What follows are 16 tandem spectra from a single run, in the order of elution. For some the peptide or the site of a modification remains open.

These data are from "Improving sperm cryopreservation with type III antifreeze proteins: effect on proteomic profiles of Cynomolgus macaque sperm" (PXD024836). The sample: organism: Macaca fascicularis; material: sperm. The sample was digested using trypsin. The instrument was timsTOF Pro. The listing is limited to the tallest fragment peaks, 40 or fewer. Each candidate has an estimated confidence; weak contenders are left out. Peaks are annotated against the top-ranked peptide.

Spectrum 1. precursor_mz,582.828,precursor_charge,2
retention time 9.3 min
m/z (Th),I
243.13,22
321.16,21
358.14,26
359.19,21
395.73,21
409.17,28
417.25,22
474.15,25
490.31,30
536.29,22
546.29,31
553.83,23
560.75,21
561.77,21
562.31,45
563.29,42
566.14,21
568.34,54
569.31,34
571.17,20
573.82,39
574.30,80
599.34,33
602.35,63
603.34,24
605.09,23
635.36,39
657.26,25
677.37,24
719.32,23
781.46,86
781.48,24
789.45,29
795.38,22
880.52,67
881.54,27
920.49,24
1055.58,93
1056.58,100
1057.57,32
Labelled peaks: nothing assigned
Match: no peptide assigned

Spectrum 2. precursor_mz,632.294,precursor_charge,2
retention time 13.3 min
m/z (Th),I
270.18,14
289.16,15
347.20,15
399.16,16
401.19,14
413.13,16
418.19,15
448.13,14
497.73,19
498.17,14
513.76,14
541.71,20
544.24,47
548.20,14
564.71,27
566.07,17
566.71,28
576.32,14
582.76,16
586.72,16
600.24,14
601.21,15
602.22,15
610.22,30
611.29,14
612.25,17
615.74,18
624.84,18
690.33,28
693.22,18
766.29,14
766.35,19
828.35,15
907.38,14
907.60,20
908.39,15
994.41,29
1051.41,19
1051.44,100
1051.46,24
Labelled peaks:
347.20 → y3
690.33 → y6
907.38 → y8
994.41 → y9
1051.44 → y10
582.76 → y11^2
270.18 → b3
Match: VIGSGC(cam)N(deam)LDTAR, high, 95%
Mods: carbamidomethylation on C6 and deamidation on N7; Stretches of unproven order: G5-C6, N7-D9, T10-R12

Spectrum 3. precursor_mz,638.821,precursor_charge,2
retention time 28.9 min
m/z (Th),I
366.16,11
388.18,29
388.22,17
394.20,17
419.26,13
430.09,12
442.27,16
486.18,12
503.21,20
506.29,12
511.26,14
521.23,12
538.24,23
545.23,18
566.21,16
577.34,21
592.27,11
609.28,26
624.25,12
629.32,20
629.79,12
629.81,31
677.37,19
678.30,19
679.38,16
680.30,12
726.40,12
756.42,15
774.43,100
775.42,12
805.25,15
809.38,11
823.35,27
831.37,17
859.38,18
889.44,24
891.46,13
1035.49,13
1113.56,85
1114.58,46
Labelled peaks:
677.37 → y7
774.43 → y8
889.44 → y9
1113.56 → y11
388.18 → b3
503.21 → b4
859.38 → b8
756.42 → y8-18
486.18 → b4-17
629.81 → precursor-18^2
Match: YQ(-nh3)LDPTASISAK, low, 40%

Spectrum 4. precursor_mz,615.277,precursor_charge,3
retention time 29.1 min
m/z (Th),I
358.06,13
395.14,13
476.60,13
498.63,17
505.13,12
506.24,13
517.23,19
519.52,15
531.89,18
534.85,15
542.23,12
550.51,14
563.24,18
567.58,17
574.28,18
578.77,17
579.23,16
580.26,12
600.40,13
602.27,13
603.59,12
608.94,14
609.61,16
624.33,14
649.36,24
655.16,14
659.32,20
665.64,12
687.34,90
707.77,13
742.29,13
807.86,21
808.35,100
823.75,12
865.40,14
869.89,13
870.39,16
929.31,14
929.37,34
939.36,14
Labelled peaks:
687.34 → y5
602.27 → y10^2
808.35 → y14^2
609.61 → precursor-17^3
Match: DLN(-nh3)SDIGTDKDPEQWK, very low, 30%

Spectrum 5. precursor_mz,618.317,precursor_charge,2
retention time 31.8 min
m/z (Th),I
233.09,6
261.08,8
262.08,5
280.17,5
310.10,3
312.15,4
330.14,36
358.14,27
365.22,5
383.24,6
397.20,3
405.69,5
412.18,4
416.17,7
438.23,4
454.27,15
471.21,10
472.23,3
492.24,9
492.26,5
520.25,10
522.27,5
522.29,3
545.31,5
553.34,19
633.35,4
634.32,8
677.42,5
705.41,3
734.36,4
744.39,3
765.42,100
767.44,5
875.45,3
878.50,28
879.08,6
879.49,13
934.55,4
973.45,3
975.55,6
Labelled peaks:
383.24 → y3
454.27 → y4
553.34 → y5
765.42 → y7
878.50 → y8
975.55 → y9
261.08 → b2
358.14 → b3
471.21 → b4
233.09 → a2
330.14 → a3
520.25 → int(PDVAH)
522.29 → int(PLPDV)
Match: D(-h2o)YPLPDVAHVK, high, 90%
Mods: dehydration on D1; Stretches of unproven order: D1-Y2, P5-D6, H9-K11

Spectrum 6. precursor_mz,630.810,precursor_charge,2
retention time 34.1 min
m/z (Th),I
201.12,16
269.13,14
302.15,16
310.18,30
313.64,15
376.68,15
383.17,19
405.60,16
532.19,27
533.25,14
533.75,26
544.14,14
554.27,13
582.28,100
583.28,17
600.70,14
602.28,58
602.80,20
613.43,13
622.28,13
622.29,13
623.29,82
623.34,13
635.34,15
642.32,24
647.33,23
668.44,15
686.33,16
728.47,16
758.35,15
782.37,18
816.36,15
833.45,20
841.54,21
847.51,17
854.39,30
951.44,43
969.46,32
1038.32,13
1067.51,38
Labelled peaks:
310.18 → y2
635.34 → y5
969.46 → y9
533.75 → y10^2
582.28 → y11^2
951.44 → b10
622.29 → precursor-17^2
Match: PPPGGYGPIDYK, low, 60%

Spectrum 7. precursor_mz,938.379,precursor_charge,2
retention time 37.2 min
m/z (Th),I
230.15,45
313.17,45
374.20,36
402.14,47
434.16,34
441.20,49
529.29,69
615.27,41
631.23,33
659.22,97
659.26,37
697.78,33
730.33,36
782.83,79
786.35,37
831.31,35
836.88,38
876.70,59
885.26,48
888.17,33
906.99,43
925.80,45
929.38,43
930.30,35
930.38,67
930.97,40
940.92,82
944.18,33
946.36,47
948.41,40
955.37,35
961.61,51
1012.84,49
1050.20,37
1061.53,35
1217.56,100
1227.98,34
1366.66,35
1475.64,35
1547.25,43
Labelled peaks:
948.41 → y8
1217.56 → y11
402.14 → b4
659.22 → b6
631.23 → a6
929.38 → precursor-18^2
Match: PC(cam)GSPC(cam)PATC(cam)SSLNDPR, low, 45%

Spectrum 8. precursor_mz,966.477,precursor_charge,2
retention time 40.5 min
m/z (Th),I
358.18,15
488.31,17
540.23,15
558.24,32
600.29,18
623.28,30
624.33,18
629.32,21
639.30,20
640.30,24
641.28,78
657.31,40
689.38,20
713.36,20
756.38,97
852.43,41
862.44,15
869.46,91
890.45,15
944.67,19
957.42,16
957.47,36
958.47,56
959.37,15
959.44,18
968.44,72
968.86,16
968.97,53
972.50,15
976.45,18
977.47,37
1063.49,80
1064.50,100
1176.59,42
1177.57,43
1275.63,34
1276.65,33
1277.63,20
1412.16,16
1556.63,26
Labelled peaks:
488.31 → y4
689.38 → y6
976.45 → y9
1063.49 → y10
1176.59 → y11
1275.63 → y12
558.24 → b6
657.31 → b7
756.38 → b8
869.46 → b9
958.47 → y9-18
959.44 → y9-17
629.32 → y12-18^2
540.23 → b6-18
639.30 → b7-18
640.30 → b7-17
852.43 → b9-17
957.47 → precursor-18^2
1064.50 → y10 13C
Match: GVAENSVVISN(deam)GDSNLSLR, high, 85%
Mods: deamidation on N11; Stretches of unproven order: G1-S6, N11-D13, S14-N15, L16-R19

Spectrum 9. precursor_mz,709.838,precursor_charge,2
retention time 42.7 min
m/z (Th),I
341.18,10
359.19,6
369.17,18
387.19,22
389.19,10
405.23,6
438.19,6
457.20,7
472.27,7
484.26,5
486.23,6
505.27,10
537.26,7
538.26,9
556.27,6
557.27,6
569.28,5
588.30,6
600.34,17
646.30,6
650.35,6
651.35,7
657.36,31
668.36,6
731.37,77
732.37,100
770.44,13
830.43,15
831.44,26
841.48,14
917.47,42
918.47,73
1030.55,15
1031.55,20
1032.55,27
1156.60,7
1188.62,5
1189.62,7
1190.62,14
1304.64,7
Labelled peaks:
600.34 → y6
657.36 → y7
770.44 → y8
841.48 → y9
1156.60 → y12
Match: MMADEALGSGLVS(-h2o)R, very low, 20%; else MMADEALGS(-h2o)GLVSR, very low, 20%
The fragments leave the site open.

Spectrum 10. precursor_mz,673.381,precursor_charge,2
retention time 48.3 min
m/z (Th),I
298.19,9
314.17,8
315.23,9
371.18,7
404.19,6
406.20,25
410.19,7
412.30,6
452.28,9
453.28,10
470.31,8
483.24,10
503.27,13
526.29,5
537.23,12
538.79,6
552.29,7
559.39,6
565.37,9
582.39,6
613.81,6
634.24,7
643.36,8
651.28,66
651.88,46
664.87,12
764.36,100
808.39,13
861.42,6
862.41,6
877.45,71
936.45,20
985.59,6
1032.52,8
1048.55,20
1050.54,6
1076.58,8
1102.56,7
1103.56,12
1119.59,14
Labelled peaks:
406.20 → y4
537.23 → y5
651.28 → y6
764.36 → y7
877.45 → y8
1048.55 → y9
1119.59 → y10
582.39 → b5
1102.56 → y10-17
452.28 → b4-17
565.37 → b5-17
Match: LLAK(carb)ILNMSSGR, high, 85%
Mods: carbamylation on K4; Stretches of unproven order: S9-R12

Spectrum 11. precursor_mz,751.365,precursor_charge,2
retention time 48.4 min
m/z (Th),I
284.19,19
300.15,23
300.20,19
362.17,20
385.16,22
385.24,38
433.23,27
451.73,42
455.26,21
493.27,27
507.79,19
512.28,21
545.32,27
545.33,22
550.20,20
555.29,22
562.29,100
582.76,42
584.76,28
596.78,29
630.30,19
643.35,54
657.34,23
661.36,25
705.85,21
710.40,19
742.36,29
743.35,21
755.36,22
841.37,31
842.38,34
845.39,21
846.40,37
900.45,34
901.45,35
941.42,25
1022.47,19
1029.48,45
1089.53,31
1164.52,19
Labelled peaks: nothing assigned
Match: not identified

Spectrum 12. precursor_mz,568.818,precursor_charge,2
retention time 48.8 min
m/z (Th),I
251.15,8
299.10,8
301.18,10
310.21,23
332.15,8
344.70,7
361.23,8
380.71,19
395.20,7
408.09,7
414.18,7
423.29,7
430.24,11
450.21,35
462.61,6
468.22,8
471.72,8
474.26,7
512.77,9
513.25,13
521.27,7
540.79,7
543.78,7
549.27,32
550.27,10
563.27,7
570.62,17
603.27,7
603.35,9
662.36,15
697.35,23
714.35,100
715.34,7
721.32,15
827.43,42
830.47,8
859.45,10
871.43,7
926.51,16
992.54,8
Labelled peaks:
714.35 → y7
827.43 → y8
926.51 → y9
310.21 → b3
423.29 → b4
450.21 → int(PGSHA)
549.27 → int(PGSHAV)
Match: LPVIPGSHAVF, low, 50%

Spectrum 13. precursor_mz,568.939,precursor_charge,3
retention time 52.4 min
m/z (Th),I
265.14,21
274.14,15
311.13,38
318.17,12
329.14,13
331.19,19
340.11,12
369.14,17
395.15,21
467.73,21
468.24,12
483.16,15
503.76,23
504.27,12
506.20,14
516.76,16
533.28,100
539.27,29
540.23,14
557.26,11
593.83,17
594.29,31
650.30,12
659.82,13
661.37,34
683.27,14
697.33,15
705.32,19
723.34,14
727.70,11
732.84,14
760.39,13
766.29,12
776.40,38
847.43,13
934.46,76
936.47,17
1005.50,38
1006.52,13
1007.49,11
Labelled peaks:
533.28 → y4
661.37 → y5
331.19 → y5^2
776.40 → y6
847.43 → y7
934.46 → y8
467.73 → y8^2
1005.50 → y9
594.29 → y11-17^2
311.13 → int(EQA-18)
329.14 → int(EQA)
Match: ELEEQAASADKPNFR, high, 90%
Mods: none; Stretches of unproven order: E1-A6, P12-R15

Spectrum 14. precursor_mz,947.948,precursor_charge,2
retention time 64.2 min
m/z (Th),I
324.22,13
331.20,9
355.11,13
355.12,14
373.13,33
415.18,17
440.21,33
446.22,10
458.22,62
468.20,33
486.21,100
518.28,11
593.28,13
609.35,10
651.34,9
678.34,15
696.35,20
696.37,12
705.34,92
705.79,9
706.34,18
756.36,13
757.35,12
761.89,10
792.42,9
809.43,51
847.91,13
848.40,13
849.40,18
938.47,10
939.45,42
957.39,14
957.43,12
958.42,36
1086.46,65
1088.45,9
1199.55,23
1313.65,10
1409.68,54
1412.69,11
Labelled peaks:
331.20 → y3
446.22 → y4
593.28 → y5
756.36 → y6
957.43 → y8
1086.46 → y9
1199.55 → y10
1409.68 → y12
705.34 → y12^2
761.89 → y13^2
847.91 → y15^2
373.13 → b4
486.21 → b5
696.35 → b7
809.43 → b8
938.47 → b9
355.12 → b4-18
468.20 → b5-18
678.34 → b7-18
792.42 → b8-17
458.22 → a5
939.45 → precursor-17^2
Match: EAN(deam)GLPLIESNYFDPSK, high, 95%
Mods: deamidation on N3; Stretches of unproven order: E1-A2, N3-G4, P6-L7, S10-N11, P15-K17

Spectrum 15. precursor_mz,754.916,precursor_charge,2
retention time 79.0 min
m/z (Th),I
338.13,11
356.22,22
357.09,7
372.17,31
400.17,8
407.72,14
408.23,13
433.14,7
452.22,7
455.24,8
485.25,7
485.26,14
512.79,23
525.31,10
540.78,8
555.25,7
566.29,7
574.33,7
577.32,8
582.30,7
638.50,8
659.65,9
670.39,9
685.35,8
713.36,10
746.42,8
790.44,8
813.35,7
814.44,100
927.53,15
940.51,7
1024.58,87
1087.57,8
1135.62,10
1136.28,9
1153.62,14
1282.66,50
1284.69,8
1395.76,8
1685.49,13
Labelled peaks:
814.44 → y6
407.72 → y6^2
927.53 → y7
1024.58 → y8
512.79 → y8^2
1153.62 → y9
577.32 → y9^2
1282.66 → y10
1395.76 → y11
356.22 → b3
485.26 → b4
582.30 → b5
1135.62 → y9-18
746.42 → precursor-17^2
372.17 → int(LEE)
555.25 → int(PFFY)
Match: LLEEPLPFFYLK, very high, 99%
Mods: none; Stretches of unproven order: P7-K12

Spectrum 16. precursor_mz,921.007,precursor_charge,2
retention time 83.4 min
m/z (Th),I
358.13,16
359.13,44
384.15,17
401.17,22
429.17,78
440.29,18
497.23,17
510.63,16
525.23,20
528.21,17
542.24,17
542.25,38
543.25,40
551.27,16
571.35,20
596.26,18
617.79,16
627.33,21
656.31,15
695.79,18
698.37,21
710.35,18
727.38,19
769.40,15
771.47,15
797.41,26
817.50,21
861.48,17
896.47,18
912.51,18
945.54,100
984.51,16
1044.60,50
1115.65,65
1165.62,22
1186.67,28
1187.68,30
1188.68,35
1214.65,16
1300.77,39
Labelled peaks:
771.47 → y6
945.54 → y8
1044.60 → y9
1115.65 → y10
1186.67 → y11
358.13 → b4
429.17 → b5
542.25 → b6
797.41 → b9
896.47 → b10
525.23 → b6-17
1165.62 → b13-18
401.17 → a5
912.51 → precursor-17^2
1187.68 → y11 13C
1188.68 → y11 13C2
Match: NDGAAILAAVSSIAQK(carb)IR, low, 40%